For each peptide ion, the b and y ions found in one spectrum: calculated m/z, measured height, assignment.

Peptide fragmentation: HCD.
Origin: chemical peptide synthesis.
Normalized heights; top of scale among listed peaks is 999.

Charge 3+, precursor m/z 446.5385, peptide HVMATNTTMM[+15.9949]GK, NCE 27
147.11 424 y(1)
204.13 256 y(2)
237.13 753 b(2)
351.17 498 y(3)
368.18 261 b(3)
378.18 246 b(7)++
439.21 764 b(4)
482.21 999 y(4)
540.26 321 b(5)
583.26 668 y(5)
654.30 573 b(6)
684.31 235 y(6)

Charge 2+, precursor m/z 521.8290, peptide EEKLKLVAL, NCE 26
132.10 341 y(1)
203.14 999 y(2)
259.09 135 b(2)
302.21 87 y(3)
387.19 37 b(3)
392.79 264 y(7)++
415.29 42 y(4)
420.76 43 b(7)++
456.28 241 b(8)++
457.31 265 y(8)++
500.27 93 b(4)
543.39 216 y(5)
628.37 56 b(5)
656.47 254 y(6)
741.45 85 b(6)
784.57 251 y(7)
840.52 310 b(7)
911.56 115 b(8)

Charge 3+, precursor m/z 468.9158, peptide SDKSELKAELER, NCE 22
175.12 96 y(1)
203.07 98 b(2)
304.16 42 y(2)
309.17 129 y(5)++
331.16 44 b(3)
373.21 144 y(6)++
394.71 132 b(7)++
417.25 156 y(3)
418.19 13 b(4)
429.76 999 y(7)++
494.28 43 y(8)++
494.75 87 b(9)++
537.79 582 y(9)++
546.29 197 y(4)
547.24 403 b(5)
551.29 31 b(10)++
601.84 430 y(10)++
615.81 90 b(11)++
617.33 530 y(5)
659.35 53 y(11)++
660.32 261 b(6)
745.42 27 y(6)
788.41 82 b(7)